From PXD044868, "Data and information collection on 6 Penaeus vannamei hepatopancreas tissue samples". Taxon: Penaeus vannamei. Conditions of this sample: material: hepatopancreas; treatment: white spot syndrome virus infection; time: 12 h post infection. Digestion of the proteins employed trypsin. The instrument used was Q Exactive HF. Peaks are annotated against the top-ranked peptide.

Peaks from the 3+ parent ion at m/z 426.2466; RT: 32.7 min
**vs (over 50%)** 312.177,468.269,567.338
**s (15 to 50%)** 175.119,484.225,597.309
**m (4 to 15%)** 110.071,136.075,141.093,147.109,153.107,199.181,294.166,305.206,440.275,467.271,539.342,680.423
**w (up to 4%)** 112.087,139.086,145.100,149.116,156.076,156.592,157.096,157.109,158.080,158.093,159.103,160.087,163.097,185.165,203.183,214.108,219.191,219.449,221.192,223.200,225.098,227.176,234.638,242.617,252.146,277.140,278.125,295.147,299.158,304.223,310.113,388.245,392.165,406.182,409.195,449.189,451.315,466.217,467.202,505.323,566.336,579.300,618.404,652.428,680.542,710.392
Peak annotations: {"175.119": "y(1) +R", "312.177": "y(2) +H", "156.592": "y(2)²⁺", "214.108": "y(3)²⁺ +N[Deamidated]", "484.225": "y(4) +G", "242.617": "y(4)²⁺", "597.309": "y(5) +L", "299.158": "y(5)²⁺", "710.392": "y(6) +I", "567.338": "b(2) +[iTRAQ8plex]-YV", "680.423": "b(3) +I", "157.109": "y(1)-H2O", "158.093": "y(1)-NH3", "294.166": "y(2)-H2O", "295.147": "y(2)-NH3", "409.195": "y(3)-H2O", "466.217": "y(4)-H2O", "467.202": "y(4)-NH3", "440.275": "a(1)", "652.428": "a(3)", "199.181": "IL-CO internal", "227.176": "IL internal", "310.113": "GN[Deamidated]H internal", "110.071": "imm(H)", "112.087": "imm(R-NH3)", "136.075": "imm(Y)"}
Hits: {"[iTRAQ8plex]-YVILGN[Deamidated]HR": "almost certain, 99%"}
Modifications: an iTRAQ 8-plex tag on the N-terminus and deamidation on N6
Molecular formula: C51[13C]7H93N16[15N]O15
Calculated mass: 1275.7242 Da
Precursor error: -4.9 ppm
Share of listed intensity explained: 64%
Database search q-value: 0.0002
Observed mass: 1275.718 Da
Order not shown by the fragments: Y1-V2